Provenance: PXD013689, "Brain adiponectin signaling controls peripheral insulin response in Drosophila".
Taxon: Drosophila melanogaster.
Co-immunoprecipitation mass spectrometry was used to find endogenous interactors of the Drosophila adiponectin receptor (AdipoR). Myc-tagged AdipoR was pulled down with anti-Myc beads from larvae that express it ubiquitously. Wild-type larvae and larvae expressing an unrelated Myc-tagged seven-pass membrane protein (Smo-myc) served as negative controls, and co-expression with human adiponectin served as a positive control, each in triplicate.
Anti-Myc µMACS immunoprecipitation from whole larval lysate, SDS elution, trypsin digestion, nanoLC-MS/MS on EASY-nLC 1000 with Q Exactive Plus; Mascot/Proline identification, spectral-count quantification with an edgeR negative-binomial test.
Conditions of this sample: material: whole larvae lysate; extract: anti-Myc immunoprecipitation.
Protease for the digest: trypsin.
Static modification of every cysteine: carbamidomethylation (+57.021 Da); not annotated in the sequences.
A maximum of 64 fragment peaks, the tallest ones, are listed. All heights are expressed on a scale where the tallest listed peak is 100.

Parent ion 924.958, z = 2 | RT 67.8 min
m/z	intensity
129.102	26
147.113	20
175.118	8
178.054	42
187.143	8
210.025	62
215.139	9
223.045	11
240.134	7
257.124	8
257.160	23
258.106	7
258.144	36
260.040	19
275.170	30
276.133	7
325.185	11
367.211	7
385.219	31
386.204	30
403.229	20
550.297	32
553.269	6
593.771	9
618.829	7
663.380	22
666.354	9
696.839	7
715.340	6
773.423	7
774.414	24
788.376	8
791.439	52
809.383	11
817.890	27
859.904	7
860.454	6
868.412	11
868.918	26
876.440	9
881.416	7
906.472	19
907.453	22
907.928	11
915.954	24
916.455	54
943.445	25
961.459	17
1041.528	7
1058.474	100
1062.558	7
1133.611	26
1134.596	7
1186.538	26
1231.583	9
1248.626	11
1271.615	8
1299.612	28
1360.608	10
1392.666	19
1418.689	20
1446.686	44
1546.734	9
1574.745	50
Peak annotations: 129.102 = y1-H2O+, 147.113 = y1+, 187.143 = a2+, 215.139 = b2+, 257.124 = internal-QQ, 257.160 = y2-H2O+, 258.106 = internal-QE, 258.144 = y2-NH3+, 275.170 = y2+, 276.133 = internal-FQ, 325.185 = b3-H2O+, 385.219 = y3-H2O+, 386.204 = y3-NH3+, 403.229 = y3+, 550.297 = y4+, 593.771 = b10++, 663.380 = y5+, 715.340 = b12-NH3++, 774.414 = y6-NH3+, 791.439 = y6+, 809.383 = y13-NH3++, 817.890 = y13++, 859.904 = y14-NH3++, 868.412 = y14++, 906.472 = y7+, 915.954 = precursor-H2O++, 943.445 = b8+, 1058.474 = b9+, 1062.558 = y8+, 1133.611 = y9+, 1186.538 = b10+, 1248.626 = y10+, 1271.615 = a11+, 1299.612 = b11+, 1418.689 = a12+, 1446.686 = b12+, 1574.745 = b13+
Peptide call: LTQEEDARN[Deamidated]QLFQQK
Confidence: very strong, 99%
Formula: C78H125N23O29 | Theoretical neutral mass: 1847.9014 Da | Explained intensity: 68% | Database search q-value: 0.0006